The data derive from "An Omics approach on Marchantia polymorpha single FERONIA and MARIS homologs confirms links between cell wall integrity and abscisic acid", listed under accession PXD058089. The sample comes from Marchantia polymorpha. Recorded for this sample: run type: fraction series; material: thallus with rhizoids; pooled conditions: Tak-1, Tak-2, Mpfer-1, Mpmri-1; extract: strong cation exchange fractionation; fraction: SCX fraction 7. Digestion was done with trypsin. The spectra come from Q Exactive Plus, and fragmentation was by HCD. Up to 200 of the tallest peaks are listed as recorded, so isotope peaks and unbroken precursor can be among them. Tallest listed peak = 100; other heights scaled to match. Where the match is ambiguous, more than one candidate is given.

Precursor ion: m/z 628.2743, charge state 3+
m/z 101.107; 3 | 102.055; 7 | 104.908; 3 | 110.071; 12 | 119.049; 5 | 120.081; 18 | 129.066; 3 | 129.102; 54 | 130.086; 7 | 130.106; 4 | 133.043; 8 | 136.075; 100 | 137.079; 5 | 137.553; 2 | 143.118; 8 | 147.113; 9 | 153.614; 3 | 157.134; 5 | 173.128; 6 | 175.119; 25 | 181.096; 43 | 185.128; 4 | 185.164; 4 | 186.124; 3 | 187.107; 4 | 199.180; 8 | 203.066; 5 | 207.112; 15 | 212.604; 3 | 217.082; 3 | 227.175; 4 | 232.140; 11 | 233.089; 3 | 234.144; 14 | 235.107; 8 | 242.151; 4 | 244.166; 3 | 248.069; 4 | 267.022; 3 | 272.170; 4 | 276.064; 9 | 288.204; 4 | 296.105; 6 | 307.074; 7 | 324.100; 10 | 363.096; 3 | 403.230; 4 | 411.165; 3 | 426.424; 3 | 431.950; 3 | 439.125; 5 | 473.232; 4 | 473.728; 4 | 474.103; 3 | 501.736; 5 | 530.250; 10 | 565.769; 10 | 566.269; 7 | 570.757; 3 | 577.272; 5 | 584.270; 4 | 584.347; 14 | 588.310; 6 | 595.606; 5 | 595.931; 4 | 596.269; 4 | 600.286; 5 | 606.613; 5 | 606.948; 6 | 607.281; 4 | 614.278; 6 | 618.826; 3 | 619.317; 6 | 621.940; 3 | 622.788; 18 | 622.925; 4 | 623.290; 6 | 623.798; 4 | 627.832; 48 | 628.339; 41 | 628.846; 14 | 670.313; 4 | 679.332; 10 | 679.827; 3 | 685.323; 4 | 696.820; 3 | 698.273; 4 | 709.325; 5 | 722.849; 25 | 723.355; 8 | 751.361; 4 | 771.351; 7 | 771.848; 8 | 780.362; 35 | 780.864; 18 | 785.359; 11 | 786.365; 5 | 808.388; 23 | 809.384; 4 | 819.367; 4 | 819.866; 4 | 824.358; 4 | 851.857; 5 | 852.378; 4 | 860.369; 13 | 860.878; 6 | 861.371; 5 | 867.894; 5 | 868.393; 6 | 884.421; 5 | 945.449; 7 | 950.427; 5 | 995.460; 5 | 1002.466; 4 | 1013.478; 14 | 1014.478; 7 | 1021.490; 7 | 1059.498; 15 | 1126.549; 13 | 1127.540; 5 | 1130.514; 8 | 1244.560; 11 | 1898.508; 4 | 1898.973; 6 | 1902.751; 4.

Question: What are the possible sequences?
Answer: YC[+57.0215]DSINAGGHGYNAVER (99%)

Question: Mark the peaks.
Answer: 136.075: immonium Y; 780.362: y15^2+; 722.849: y14^2+; 175.119: y1; 808.388: y7; 780.864: y15^2+ 13C; 622.788: y12^2+; 1059.498: y10; 860.369: y16^2+; 110.071: immonium H; 1244.560: y12; 565.769: y11^2+; 324.100: b2; 679.332: y13^2+; 530.250: y10^2+; 276.064: int. C[+57.0215]D; 771.848: y15-NH3^2+; 1130.514: y11; 723.355: y14^2+ 13C; 133.043: immonium C(cam); 945.449: y8; 771.351: y15-H2O^2+; 566.269: y11^2+ 13C; 102.055: immonium E; 623.290: y12^2+ 13C; 296.105: a2; 860.878: y16^2+ 13C; 614.278: y12-NH3^2+; 588.310: y5; 137.079: immonium Y 13C; 501.736: y9^2+; 203.066: int. DS; 851.857: y16-NH3^2+; 439.125: b3; 1002.466: y9; 473.232: y8^2+; 248.069: int. C[+57.0215]D-CO; 809.384: y7 13C; 751.361: y6; 403.230: y3; 129.066: int. AG; 679.827: y13^2+ 13C; 363.096: int. C[+57.0215]DS

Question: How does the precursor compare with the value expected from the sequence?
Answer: The m/z should be 628.2761 in theory, so the error is -2.8 ppm.

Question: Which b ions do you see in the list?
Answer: b2 and b3.

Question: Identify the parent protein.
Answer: Calponin-homology (CH) domain-containing protein (AXG93_1154s1670, A0A176WTV7), residues 261 to 277; the same sequence is also encoded elsewhere (other genes: 1).

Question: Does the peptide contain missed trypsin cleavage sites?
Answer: Missed cleavages: none.